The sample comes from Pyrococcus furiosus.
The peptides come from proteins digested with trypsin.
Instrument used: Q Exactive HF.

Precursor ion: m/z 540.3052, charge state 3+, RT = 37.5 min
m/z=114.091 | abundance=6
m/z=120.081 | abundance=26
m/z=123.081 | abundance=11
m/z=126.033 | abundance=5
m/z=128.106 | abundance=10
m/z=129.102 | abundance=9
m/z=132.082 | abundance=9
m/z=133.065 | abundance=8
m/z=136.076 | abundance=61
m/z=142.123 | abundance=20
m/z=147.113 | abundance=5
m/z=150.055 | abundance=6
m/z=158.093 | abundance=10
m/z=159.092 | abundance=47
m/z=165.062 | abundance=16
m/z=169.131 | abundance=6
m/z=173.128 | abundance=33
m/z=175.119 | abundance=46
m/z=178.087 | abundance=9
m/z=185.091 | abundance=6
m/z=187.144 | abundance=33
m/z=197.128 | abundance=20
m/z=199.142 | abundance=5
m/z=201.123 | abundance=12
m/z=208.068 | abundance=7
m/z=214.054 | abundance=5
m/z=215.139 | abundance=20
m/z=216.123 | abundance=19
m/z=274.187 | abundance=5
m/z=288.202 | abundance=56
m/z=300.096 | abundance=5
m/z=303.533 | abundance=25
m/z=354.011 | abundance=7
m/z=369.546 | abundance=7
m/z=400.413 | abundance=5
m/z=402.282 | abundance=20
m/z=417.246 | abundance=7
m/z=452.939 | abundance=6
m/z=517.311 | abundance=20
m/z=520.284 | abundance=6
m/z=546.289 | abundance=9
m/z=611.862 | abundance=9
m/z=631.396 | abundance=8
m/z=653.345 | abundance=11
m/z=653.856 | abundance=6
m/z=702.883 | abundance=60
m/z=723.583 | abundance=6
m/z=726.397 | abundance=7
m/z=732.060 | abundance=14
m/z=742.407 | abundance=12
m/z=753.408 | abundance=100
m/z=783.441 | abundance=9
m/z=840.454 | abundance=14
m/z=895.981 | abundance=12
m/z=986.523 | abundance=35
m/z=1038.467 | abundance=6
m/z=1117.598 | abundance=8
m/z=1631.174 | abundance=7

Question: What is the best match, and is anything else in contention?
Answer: ITVYRPFPVEEIR [firm]

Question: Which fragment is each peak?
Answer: 175.119 [y1 +R], 288.202 [y2 +I], 417.246 [y3 +E], 546.289 [y4 +E], 742.407 [y6 +PV], 986.523 [y8 +PF], 653.345 [y10++ +YR], 702.883 [y11++ +V], 753.408 [y12++ +T], 215.139 [b2 +IT], 158.093 [y1-NH3], 197.128 [b2-H2O], 187.144 [a2], 173.128 [internal-TV-CO], 201.123 [internal-TV], 520.284 [internal-TVYR], 120.081 [imm(F)], 136.076 [imm(Y)]

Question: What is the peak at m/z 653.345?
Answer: The ion y10++ accounts for m/z 653.345: the last 10 residues (YRPFPVEEIR), charge 2+.

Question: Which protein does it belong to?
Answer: Pyruvate synthase subunit PorA (porA, Q51804), residues 295 to 307.